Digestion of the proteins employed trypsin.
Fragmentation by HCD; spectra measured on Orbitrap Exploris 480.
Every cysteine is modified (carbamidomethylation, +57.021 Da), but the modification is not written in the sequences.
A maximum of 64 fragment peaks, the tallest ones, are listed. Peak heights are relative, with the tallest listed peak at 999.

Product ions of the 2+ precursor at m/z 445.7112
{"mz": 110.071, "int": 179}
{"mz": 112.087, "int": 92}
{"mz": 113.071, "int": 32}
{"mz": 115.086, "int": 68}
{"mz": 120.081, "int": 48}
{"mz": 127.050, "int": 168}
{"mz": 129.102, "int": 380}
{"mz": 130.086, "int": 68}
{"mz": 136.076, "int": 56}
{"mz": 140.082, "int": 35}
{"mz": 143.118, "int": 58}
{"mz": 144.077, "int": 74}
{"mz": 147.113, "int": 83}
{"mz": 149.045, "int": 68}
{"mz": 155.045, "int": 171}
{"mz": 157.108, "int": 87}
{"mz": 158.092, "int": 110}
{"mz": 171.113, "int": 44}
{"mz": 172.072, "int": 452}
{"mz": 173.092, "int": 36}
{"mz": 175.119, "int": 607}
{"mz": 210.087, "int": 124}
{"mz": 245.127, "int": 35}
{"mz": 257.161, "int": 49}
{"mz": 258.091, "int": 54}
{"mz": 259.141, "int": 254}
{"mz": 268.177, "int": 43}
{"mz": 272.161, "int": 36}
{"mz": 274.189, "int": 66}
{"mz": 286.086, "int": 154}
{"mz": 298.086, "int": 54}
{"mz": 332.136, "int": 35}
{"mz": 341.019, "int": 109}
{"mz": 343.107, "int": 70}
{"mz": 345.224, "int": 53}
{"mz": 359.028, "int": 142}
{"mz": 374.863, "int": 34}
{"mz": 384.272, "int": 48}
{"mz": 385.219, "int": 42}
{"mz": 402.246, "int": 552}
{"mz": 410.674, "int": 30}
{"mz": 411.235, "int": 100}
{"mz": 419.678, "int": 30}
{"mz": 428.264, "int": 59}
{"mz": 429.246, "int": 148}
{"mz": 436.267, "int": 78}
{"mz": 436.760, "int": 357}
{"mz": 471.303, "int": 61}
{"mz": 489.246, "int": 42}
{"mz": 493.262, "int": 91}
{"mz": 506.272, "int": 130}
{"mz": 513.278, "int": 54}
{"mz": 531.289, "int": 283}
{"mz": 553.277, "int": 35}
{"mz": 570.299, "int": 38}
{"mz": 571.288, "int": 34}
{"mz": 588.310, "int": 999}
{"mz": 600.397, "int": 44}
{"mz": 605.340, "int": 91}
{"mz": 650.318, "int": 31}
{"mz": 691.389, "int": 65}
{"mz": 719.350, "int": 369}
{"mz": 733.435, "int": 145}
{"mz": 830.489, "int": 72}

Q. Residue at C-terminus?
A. Arginine (R).

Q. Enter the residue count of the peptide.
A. Peptide length = 9 residues.

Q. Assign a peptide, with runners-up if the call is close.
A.
  GNMGEGAVR, very strong

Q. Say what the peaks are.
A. imm. R-NH3 = 112.087, AV-CO internal = 143.118, a2 = 144.077, b2-NH3 = 155.045, y1-H2O = 157.108, y1-NH3 = 158.092, AV internal = 171.113, b2 = 172.072, y1 = 175.119, y2-NH3 = 257.161, y2 = 274.189, b3-NH3 = 286.086, b4-NH3 = 343.107, y3 = 345.224, y4-NH3 = 385.219, y4 = 402.246, y5-H2O = 513.278, y5 = 531.289, y6-H2O = 570.299, y6-NH3 = 571.288, y6 = 588.310, y7 = 719.350

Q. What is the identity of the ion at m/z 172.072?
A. That's b2 at m/z 172.072, in other words the first 2 residues (GN), charge 1+.

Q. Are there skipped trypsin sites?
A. Zero.